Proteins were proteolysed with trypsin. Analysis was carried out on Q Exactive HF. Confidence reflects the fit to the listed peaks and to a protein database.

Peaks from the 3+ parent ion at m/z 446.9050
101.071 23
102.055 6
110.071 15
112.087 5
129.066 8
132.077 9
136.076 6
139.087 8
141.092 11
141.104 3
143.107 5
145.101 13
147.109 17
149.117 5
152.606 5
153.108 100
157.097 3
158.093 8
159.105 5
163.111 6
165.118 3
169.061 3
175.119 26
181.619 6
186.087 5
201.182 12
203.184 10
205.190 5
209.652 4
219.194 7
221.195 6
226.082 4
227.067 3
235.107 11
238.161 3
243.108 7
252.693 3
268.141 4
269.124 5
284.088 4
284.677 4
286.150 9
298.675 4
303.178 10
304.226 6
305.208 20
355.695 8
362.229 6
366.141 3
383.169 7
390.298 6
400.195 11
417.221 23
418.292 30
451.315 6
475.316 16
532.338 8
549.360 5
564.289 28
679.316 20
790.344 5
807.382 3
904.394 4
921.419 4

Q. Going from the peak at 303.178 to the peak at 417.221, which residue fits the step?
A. Peak-to-peak difference 114.043; matches asparagine (N), residue mass 114.043.

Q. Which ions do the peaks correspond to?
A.
  101.071 immonium Q
  112.087 immonium R-NH3
  158.093 y1-NH3
  175.119 y1
  243.108 internal GGQ
  286.150 y2-NH3
  303.178 y2
  390.298 a1
  400.195 y3-NH3
  417.221 y3
  418.292 b1
  475.316 b2
  532.338 b3
  564.289 y4
  679.316 y5
  790.344 y6-NH3
  807.382 y6
  904.394 y8-NH3
  921.419 y8

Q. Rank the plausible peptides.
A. (+304.21)-LGGQDFNQR
ID confidence: confident

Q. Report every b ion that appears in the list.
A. b1, b2 and b3.